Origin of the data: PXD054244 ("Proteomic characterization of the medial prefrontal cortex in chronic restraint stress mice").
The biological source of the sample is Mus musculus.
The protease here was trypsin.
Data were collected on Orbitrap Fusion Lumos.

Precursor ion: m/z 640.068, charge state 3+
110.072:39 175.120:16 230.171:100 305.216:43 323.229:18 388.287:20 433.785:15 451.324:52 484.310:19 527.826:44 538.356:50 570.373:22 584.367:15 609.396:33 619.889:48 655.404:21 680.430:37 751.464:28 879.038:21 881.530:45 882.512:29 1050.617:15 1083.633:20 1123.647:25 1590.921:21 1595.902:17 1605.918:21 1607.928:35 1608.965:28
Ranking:
- [TMTpro]-K[TMTpro]ETSLAAASK[TMTpro] (0.99)
PTMs: a TMTpro tag on the N-terminus, a TMTpro tag on K1 and a TMTpro tag on K10
Elemental formula: C66[13C]21H151N15[15N]6O25
Monoisotopic mass: 1917.1717 Da
Explained intensity: 45%
Bond coverage: 8 of 9
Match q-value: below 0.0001
Species: Mus musculus
Order taken from the database: K1-E2
Interpreted peaks: 305.216 = intact tag, 433.785 = b2++, 451.324 = y1+, 484.310 = b3++, 527.826 = b4++, 538.356 = y2+, 584.367 = b5++, 609.396 = y3+, 619.889 = b6++, 655.404 = b7++, 680.430 = y4+, 751.464 = y5+